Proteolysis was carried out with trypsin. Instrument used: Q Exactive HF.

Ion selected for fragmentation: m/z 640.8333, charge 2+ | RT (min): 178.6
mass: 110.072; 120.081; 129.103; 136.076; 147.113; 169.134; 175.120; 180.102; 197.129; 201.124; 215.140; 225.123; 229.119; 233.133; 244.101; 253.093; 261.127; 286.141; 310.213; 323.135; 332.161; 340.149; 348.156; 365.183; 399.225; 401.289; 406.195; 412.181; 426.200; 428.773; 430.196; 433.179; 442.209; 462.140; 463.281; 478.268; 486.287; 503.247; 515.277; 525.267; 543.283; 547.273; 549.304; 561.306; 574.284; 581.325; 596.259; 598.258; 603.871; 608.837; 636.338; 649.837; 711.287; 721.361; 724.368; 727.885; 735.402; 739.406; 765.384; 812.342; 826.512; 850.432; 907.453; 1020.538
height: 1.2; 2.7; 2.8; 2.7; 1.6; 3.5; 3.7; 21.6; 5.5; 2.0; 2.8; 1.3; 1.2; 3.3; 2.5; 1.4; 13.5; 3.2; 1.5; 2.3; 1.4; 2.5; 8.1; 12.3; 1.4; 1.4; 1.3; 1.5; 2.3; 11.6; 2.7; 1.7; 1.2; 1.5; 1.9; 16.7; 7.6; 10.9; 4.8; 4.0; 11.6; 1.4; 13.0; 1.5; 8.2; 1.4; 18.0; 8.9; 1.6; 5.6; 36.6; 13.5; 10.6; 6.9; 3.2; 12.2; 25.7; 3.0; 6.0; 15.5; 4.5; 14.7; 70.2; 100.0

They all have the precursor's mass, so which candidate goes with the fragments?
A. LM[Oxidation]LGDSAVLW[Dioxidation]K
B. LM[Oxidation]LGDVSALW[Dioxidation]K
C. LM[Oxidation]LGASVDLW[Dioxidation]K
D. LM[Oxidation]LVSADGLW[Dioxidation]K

Candidate B. How many b and y ions match? 8 for A, 10 for B, 7 for C and 7 for D.

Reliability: 90%
Annotation: 129.103 y1-H2O, 147.113 y1, 197.129 b2-CH4SO, 233.133 a2, 261.127 b2, 286.141 LGD internal, 310.213 b3-CH4SO, 332.161 LW[Dioxidation] internal, 348.156 y2-NH3, 365.183 y2, 433.179 M[Oxidation]LGD internal, 478.268 y3, 549.304 y4, 608.837 prec-CH4SO^2, 636.338 y5, 735.402 y6, 850.432 y7, 907.453 y8, 1020.538 y9